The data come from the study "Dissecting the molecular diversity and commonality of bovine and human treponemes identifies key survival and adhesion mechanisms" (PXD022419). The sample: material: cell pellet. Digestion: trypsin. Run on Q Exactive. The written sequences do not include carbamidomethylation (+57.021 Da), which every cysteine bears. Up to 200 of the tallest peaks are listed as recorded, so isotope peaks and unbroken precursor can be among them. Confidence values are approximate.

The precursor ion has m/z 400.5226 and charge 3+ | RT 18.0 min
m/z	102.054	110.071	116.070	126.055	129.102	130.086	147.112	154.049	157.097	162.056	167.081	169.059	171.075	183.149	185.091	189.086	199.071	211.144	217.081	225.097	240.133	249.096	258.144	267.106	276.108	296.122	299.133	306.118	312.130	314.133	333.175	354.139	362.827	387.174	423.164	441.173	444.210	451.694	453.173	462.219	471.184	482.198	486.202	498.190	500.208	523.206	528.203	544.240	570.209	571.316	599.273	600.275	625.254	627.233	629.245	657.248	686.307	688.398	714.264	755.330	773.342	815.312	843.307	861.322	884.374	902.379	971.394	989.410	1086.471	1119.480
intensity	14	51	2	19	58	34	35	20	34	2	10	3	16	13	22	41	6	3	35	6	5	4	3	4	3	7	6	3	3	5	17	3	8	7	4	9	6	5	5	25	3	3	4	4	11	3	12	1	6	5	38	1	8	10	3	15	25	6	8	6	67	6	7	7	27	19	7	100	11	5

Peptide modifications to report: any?
No modification to report.

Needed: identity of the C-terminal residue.
It is lysine (K).

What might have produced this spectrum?
LPSESSHEGEK
P(correct): 0.99

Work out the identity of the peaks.
102.054 imm(E)
110.071 imm(H)
129.102 y1-H2O
130.086 y1-NH3
147.112 y1
157.097 internal-PS-CO
167.081 internal-PS-H2O
183.149 a2
185.091 internal-PS
189.086 internal-SE-CO
199.071 internal-SE-H2O
211.144 b2
217.081 internal-SE
225.097 internal-SH
249.096 internal-HE-H2O
258.144 y2-H2O
267.106 internal-HE
296.122 internal-PSE-H2O
312.130 internal-SSH
314.133 internal-PSE
333.175 y3
354.139 internal-SHE
362.827 y10+++
387.174 y7++
441.173 internal-ESSH
444.210 y4-H2O
451.694 y8++
453.173 internal-HEGE
462.219 y4
486.202 y9-H2O++
599.273 y5
600.275 precursor++
625.254 internal-PSESSH
686.307 y6
755.330 y7-H2O
773.342 y7
884.374 y8-H2O
902.379 y8
971.394 y9-H2O
989.410 y9
1086.471 y10